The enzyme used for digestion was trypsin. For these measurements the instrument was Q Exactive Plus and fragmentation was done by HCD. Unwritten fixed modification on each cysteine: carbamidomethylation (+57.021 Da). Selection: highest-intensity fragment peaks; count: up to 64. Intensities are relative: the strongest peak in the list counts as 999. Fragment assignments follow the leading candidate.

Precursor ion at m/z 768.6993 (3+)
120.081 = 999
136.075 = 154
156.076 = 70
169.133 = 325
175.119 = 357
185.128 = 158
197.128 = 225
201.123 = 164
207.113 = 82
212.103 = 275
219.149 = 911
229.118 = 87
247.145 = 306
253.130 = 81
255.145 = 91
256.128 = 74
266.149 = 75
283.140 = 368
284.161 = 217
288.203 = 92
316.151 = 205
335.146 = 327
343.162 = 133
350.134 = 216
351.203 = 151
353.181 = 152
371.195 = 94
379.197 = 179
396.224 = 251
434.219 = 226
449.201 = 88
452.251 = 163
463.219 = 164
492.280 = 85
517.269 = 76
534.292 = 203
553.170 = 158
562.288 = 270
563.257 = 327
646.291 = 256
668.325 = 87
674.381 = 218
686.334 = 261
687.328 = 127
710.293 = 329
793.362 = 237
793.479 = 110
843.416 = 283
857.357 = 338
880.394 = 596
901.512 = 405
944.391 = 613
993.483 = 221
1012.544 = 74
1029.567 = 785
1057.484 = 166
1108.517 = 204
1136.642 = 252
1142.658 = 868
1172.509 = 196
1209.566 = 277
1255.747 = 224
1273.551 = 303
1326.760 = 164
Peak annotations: 120.081 (immonium F), 219.149 (a2), 944.391 (y7), 880.394 (y7-CH4SO), 175.119 (y1), 857.357 (y6), 710.293 (y5), 335.146 (y2), 563.257 (y4), 247.145 (b2), 1273.551 (y10), 562.288 (b5), 646.291 (y5-CH4SO), 793.362 (y6-CH4SO), 434.219 (y3), 993.483 (y8-CH4SO), 284.161 (internal-PVS), 350.134 (internal-FSD), 316.151 (internal-SDL), 534.292 (a5), 1172.509 (y9), 1057.484 (y8), 463.219 (internal-FSDL), 449.201 (b4), 266.149 (internal-PVS-H2O)
Proposed peptides:
1. VFSDLPVSSVTDLSFM(+15.99)EVCR (firm)
PTMs: oxidation on M16
Matched intensity: 50%
Bonds covered: 13 of 19
Measured neutral mass: 2303.076 Da
Order taken from the database: V1-F2, S3-D4, P6-V10